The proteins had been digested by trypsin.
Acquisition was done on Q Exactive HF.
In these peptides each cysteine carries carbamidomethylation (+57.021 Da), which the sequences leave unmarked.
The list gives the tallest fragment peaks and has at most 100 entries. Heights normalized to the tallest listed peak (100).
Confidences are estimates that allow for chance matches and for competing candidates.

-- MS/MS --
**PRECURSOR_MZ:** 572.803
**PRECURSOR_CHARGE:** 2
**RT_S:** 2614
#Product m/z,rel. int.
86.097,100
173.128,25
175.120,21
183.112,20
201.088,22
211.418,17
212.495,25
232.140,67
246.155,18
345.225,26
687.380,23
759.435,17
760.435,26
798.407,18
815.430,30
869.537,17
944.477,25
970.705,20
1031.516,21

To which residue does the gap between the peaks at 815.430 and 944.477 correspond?
gap=129.047; residue=glutamate (E); residue mass=129.043

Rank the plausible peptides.
LSEQDNIIGR
Probability: 99%

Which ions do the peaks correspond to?
  86.097 imm. L/I
  173.128 a2
  175.120 y1
  183.112 b2-H2O
  232.140 y2
  345.225 y3
  687.380 y6
  798.407 y7-NH3
  815.430 y7
  944.477 y8
  1031.516 y9

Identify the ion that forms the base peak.
At m/z 86.097 the ion is imm. L/I, which denotes the immonium ion of leucine or isoleucine.